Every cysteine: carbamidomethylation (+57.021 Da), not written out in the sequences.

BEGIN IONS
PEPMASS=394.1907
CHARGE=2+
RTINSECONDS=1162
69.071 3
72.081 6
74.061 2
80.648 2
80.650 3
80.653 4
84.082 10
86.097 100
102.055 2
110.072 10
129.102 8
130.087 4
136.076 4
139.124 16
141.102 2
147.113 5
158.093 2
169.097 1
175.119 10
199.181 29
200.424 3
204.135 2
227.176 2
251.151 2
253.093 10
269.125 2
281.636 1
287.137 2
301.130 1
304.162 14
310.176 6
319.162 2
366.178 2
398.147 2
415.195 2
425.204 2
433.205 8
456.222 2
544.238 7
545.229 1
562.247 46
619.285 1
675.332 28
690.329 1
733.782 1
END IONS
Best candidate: PAYHDGK - 90%
PTMs: none
Elemental formula: C35H50N10O11
Calculated monoisotopic mass: 786.3661 Da
Matched intensity: 14%
Precursor neutral mass: 786.367 Da
Specificity: one end was not made by the enzyme
Annotated peaks:
84.08: imm. K-NH3
110.07: imm. H
129.10: y1-H2O
130.09: y1-NH3
136.08: imm. Y
141.10: a2
147.11: y1
169.10: b2
204.14: y2
319.16: y3
456.22: y4
619.29: y5
690.33: y6

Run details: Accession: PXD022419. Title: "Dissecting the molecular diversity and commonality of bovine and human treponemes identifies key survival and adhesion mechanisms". Experimental condition: organism: Treponema phagedenis; material: cell pellet. Digestion of the proteins employed trypsin. Run on Q Exactive.